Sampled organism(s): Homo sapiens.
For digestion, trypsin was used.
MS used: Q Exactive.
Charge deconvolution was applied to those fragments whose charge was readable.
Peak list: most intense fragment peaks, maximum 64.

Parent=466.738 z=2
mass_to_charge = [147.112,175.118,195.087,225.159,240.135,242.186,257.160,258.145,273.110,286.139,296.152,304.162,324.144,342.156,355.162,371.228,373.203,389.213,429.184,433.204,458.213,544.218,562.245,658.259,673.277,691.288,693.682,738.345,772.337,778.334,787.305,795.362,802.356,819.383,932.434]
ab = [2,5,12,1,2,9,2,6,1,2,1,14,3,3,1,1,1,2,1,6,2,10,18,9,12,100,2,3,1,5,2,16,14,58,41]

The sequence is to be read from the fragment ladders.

A precursor at m/z 466.738 with charge 2+ means a neutral mass of 931.461 Da.

y series | from C-terminus | start H2O + H+ (19.018):
y1 175.118: +156.100 = R
y2 304.162: +129.044 = E
y3 433.204: +129.042 = E
y4 562.245: +129.041 = E
y5 691.288: +129.043 = E
y6 819.383: +128.095 = K
End of the y ladder to MH+: 113.09 = L/I

Reading from the N-terminal end, the b series starts at a proton (1.007):
b2 242.186: +241.179 = perhaps K + L/I (order unknown)
b3 371.228: +129.042 = E

The match is LKEEEER (calculated mass 931.461 Da). Note that the steps do not separate L from I.

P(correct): 95%
Fragment matches:
y_5+ 691.288
y_6+ 819.383
y_4+ 562.245
y_6-NH3+ 802.356
y_2+ 304.162
y_5-H2O+ 673.277
b_2+ 242.186
int(KE) 258.145
y_3+ 433.204
y_1+ 175.118
int(KE-H2O) 240.135
b_3+ 371.228
y_4-NH3++ 273.110
b_2-NH3+ 225.159